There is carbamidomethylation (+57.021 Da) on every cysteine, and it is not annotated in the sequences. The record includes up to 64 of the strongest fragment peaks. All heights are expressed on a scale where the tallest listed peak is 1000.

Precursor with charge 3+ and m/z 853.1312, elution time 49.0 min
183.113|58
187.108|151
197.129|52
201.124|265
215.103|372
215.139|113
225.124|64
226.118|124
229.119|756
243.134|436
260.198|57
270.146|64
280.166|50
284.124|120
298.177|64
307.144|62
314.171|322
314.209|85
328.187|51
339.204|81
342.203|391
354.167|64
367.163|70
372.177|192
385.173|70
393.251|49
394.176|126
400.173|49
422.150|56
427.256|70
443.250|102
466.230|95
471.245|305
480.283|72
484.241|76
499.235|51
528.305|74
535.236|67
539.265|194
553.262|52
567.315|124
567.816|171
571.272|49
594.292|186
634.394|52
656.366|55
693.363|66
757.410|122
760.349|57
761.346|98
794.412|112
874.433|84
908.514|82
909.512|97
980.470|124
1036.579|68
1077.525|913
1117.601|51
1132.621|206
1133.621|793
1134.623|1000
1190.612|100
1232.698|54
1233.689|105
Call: no peptide assigned

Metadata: Digested with trypsin. The spectra were recorded on Q Exactive.